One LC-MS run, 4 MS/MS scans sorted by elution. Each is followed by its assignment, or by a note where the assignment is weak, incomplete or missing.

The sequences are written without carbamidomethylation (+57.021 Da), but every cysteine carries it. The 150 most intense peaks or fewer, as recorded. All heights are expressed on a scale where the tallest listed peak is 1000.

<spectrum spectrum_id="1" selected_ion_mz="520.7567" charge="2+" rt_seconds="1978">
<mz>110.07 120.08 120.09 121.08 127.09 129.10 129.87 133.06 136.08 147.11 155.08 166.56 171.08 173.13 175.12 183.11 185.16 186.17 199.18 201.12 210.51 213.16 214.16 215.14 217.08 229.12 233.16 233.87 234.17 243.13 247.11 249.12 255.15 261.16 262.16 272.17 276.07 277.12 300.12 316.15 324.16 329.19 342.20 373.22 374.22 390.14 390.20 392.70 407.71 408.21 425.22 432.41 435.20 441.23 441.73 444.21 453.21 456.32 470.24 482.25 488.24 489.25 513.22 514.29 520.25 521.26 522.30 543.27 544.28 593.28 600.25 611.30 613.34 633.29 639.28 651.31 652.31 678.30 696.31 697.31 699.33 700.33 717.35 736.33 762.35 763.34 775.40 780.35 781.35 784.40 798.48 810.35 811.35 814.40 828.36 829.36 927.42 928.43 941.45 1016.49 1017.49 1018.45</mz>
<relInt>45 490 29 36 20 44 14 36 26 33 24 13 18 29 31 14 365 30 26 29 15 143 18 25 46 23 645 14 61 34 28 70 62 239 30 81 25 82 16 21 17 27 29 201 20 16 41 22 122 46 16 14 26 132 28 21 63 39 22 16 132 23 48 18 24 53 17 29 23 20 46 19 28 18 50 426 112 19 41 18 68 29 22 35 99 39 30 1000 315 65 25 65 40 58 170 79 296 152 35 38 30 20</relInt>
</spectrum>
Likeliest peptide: LFEYDTPR (confidence 99%)
Assigned peaks:
175.12 → y_1+ +R
272.17 → y_2+ +P
373.22 → y_3+ +T
488.24 → y_4+ +D
651.31 → y_5+ +Y
780.35 → y_6+ +E
927.42 → y_7+ +F
261.16 → b_2+ +LF
390.20 → b_3+ +E
255.15 → y_2-NH3+
762.35 → y_6-H2O+
233.16 → a_2+
217.08 → internal DT
249.12 → internal FE-CO
277.12 → internal FE
120.08 → Imm-F
136.08 → Imm-Y
121.08 → Imm-F 13C
234.17 → a_2+ 13C
262.16 → b_2+ 13C
374.22 → y_3+ 13C
489.25 → y_4+ 13C
652.31 → y_5+ 13C
781.35 → y_6+ 13C
928.43 → y_7+ 13C

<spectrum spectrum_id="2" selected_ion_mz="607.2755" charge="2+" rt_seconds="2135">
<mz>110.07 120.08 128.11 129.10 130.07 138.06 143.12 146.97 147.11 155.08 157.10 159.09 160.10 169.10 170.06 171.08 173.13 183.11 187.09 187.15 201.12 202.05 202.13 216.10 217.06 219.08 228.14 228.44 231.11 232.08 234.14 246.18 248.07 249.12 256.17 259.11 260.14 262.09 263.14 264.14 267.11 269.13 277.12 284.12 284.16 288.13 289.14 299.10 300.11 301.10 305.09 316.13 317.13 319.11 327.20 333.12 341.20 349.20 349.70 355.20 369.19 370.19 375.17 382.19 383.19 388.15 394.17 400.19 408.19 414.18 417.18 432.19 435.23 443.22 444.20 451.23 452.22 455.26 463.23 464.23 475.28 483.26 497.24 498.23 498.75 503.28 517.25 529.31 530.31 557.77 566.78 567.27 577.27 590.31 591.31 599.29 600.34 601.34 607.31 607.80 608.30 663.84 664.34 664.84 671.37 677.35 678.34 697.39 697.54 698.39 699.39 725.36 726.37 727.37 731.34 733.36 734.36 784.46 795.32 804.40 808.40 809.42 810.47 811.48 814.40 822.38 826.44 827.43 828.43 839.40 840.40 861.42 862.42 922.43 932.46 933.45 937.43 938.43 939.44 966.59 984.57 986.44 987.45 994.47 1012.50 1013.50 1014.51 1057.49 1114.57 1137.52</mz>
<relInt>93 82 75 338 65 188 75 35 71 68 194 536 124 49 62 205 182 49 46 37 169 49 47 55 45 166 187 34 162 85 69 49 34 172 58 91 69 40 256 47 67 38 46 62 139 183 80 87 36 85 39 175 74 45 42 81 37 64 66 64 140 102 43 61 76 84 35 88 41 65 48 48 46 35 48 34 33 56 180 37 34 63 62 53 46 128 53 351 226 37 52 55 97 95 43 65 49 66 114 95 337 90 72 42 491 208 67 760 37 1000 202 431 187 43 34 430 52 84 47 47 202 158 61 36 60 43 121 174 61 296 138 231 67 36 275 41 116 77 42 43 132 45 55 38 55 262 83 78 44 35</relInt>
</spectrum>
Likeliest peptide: EFEMSN[+0.9840]LQSK (confidence 70%) or EFEMSNLQ[+0.9840]SK (confidence 5%)
Assigned peaks for the leading candidate:
147.11 → y_1+ +K
234.14 → y_2+ +S
475.28 → y_4+ +LQ
590.31 → y_5+ +N[+0.9840]
677.35 → y_6+ +S
937.43 → y_8+ +EM
277.12 → b_2+ +EF
129.10 → y_1-H2O+
259.11 → b_2-H2O+
388.15 → b_3-H2O+
249.12 → a_2+
120.08 → Imm-F
591.31 → y_5+ 13C
678.34 → y_6+ 13C
938.43 → y_8+ 13C
939.44 → y_8+ 13C2

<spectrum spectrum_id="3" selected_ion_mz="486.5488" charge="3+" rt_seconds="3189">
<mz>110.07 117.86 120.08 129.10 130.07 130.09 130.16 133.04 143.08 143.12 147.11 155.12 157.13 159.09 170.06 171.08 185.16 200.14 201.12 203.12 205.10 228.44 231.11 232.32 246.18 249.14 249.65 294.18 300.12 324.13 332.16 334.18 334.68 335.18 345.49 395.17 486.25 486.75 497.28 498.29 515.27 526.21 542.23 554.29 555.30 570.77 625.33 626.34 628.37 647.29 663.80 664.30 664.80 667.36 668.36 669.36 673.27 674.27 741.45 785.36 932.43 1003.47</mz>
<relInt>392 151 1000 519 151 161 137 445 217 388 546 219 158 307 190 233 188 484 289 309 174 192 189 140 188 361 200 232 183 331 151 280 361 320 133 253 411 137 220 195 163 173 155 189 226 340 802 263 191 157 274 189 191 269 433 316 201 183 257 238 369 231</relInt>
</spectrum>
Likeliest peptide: MGEHAFCPSFFK (confidence 99%)
Assigned peaks:
147.11 → y_1+ +K
294.18 → y_2+ +F
625.33 → y_5+ +PSF
785.36 → y_6+ +C
932.43 → y_7+ +F
1003.47 → y_8+ +A
570.77 → y_9++ +H
663.80 → y_11++ +GE
526.21 → b_5+
673.27 → b_6+ +F
129.10 → y_1-H2O+
130.09 → y_1-NH3+
332.16 → internal PSF
395.17 → internal GEHA
110.07 → Imm-H
120.08 → Imm-F
133.04 → Imm-C(cam)
626.34 → y_5+ 13C
664.30 → y_11++ 13C
664.80 → y_11++ 13C2

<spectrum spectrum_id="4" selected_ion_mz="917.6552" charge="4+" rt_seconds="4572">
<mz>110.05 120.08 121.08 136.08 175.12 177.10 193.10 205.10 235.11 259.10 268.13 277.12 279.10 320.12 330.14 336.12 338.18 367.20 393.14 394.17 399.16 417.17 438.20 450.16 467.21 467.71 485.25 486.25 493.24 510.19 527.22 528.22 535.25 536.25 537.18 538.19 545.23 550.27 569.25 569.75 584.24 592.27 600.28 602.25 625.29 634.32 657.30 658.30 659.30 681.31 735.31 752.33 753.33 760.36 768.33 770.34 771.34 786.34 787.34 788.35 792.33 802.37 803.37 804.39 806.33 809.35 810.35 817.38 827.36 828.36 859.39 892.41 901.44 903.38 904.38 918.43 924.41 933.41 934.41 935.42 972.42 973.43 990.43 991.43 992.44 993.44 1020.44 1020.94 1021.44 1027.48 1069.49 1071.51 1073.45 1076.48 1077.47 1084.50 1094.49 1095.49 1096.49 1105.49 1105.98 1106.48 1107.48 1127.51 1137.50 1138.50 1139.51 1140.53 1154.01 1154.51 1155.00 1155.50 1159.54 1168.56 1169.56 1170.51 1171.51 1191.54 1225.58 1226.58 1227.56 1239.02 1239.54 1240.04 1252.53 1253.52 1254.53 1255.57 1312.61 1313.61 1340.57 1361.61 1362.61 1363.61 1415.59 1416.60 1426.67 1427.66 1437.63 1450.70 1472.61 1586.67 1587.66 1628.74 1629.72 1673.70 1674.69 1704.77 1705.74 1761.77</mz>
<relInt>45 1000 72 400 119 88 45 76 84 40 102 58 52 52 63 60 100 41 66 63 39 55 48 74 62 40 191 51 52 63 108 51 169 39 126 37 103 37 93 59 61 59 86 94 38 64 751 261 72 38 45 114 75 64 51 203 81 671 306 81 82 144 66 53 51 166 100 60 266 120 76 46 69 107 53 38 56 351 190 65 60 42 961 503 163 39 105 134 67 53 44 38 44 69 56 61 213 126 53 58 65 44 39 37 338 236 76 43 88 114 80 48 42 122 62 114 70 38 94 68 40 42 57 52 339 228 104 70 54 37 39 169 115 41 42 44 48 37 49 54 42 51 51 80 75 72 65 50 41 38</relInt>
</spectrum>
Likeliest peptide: GSQGSQGPAGPP[+15.9949]GPP[+15.9949]GPP[+15.9949]GPP[+15.9949]GVSGGGYDFGFEGDFYR (confidence 65%)
Assigned peaks:
175.12 → y_1+ +R
338.18 → y_2+ +Y
485.25 → y_3+ +F
600.28 → y_4+ +D
657.30 → y_5+ +G
786.34 → y_6+ +E
933.41 → y_7+ +F
467.21 → y_7++
990.43 → y_8+ +G
1137.50 → y_9+ +F
569.25 → y_9++
1252.53 → y_10+ +D
1415.59 → y_11+ +Y
1472.61 → y_12+ +G
1673.70 → y_15+ +SGG
1020.44 → y_19++
1154.01 → y_22++ +PP[+15.9949]G
330.14 → b_4+
417.17 → b_5+ +S
545.23 → b_6+ +Q
602.25 → b_7+ +G
770.34 → b_9+ +PA
827.36 → b_10+ +G
924.41 → b_11+ +P
1094.49 → b_13+ +P[+15.9949]G
1191.54 → b_14+ +P
1361.61 → b_16+ +P[+15.9949]G
1628.74 → b_19+ +PP[+15.9949]G
768.33 → y_6-H2O+
972.42 → y_8-H2O+
399.16 → b_5-H2O+
527.22 → b_6-H2O+
584.24 → b_7-H2O+
752.33 → b_9-H2O+
809.35 → b_10-H2O+
1076.48 → b_13-H2O+
177.10 → internal FG-CO
205.10 → internal FG
259.10 → internal SGGG
268.13 → internal GPP[+15.9949]
277.12 → internal FE
279.10 → internal YD
320.12 → internal DFG
336.12 → internal GYD
367.20 → internal PP[+15.9949]GV
393.14 → internal GGYD
438.20 → internal P[+15.9949]GPP[+15.9949]G
535.25 → internal PP[+15.9949]GPP[+15.9949]G
120.08 → Imm-F
136.08 → Imm-Y
121.08 → Imm-F 13C
467.71 → y_7++ 13C
486.25 → y_3+ 13C
528.22 → b_6-H2O+ 13C
536.25 → internal PP[+15.9949]GPP[+15.9949]G 13C
569.75 → y_9++ 13C
658.30 → y_5+ 13C
659.30 → y_5+ 13C2
771.34 → b_9+ 13C
787.34 → y_6+ 13C
788.35 → y_6+ 13C2
828.36 → b_10+ 13C
934.41 → y_7+ 13C
935.42 → y_7+ 13C2
973.43 → y_8-H2O+ 13C
991.43 → y_8+ 13C
992.44 → y_8+ 13C2
993.44 → y_8+ 13C3
1020.94 → y_19++ 13C
1021.44 → y_19++ 13C2
1095.49 → b_13+ 13C
1096.49 → b_13+ 13C2
1138.50 → y_9+ 13C
1139.51 → y_9+ 13C2
1154.51 → y_22++ 13C
1155.00 → y_22++ 13C2
1155.50 → y_22++ 13C3
1253.52 → y_10+ 13C
1254.53 → y_10+ 13C2
1362.61 → b_16+ 13C
1363.61 → b_16+ 13C2
1416.60 → y_11+ 13C

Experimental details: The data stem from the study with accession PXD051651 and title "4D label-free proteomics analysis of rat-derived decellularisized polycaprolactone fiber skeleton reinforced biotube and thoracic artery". The sample analysed here came from Rattus norvegicus. Decellularized scaffolds trypsin-digested; peptides separated on EASY-nLC 1000 nano-UHPLC, NSI ionization, analysed label-free (4D) on Orbitrap Exploris 480. Conditions of this sample: material: decellularized polycaprolactone fiber reinforced biotube. Enzymatic digestion was performed using trypsin. The technique used to fragment the peptides was HCD.